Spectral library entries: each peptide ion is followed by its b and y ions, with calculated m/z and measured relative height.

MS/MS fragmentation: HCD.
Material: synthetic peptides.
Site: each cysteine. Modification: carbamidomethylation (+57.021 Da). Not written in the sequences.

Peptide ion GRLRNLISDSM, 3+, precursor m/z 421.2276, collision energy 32
150.058 : 34.0 "y1"
214.130 : 3.0 "b2"
237.090 : 12.0 "y2"
299.183 : 5.0 "b5++"
355.725 : 6.0 "b6++"
412.267 : 4.0 "b7++"
455.783 : 6.0 "b8++"
513.296 : 100.0 "b9++"
556.812 : 9.0 "b10++"
710.442 : 2.0 "b6"

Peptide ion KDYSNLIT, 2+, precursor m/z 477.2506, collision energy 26
120.066 : 37.0 "y1"
233.150 : 10.0 "y2"
244.129 : 1.0 "b2"
304.637 : 1.0 "b5++"
361.179 : 6.0 "b6++"
407.193 : 1.0 "b3"
494.225 : 1.0 "b4"
608.267 : 28.0 "b5"
721.352 : 100.0 "b6"
834.436 : 22.0 "b7"

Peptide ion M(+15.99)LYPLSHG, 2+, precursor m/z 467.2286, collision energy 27
213.098 : 16.0 "y2"
255.637 : 5.0 "y5++"
261.127 : 39.0 "b2"
300.130 : 20.0 "y3"
337.169 : 4.0 "y6++"
413.214 : 6.0 "y4"
424.190 : 34.0 "b3"
510.267 : 100.0 "y5"
673.330 : 60.0 "y6"
721.359 : 1.0 "b6"
786.414 : 7.0 "y7"

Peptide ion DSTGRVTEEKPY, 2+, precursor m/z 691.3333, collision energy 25
279.134 : 100.0 "y2"
407.229 : 5.0 "y3"
536.271 : 6.0 "y4"
552.270 : 5.0 "b10++"
590.304 : 1.0 "y10++"
600.796 : 16.0 "b11++"
616.305 : 2.0 "b6"
633.820 : 18.0 "y11++"
717.353 : 2.0 "b7"
846.395 : 9.0 "b8"
975.438 : 14.0 "b9"
1103.533 : 60.0 "b10"

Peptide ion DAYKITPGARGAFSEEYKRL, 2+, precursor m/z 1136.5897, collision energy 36
187.071 : 4.5 "b2"
288.203 : 15.1 "y2"
350.135 : 19.7 "b3"
416.298 : 7.6 "y3"
478.230 : 12.1 "b4"
579.361 : 37.9 "y4"
591.314 : 36.4 "b5"
692.361 : 22.7 "b6"
708.404 : 27.3 "y5"
782.891 : 6.1 "b15++"
790.913 : 21.2 "y14++"
837.446 : 3.0 "y6"
841.436 : 6.1 "y15++"
847.413 : 3.0 "b16++"
897.979 : 4.5 "y16++"
924.479 : 3.0 "y7"
962.026 : 4.5 "y17++"
992.992 : 4.5 "b18++"
1043.558 : 1.5 "y18++"
1071.042 : 31.8 "b19++"
1071.547 : 53.0 "y8"
1073.574 : 7.6 "b10"
1079.076 : 100.0 "y19++"
1142.584 : 3.0 "y9"
1199.605 : 10.6 "y10"
1564.775 : 4.5 "b15"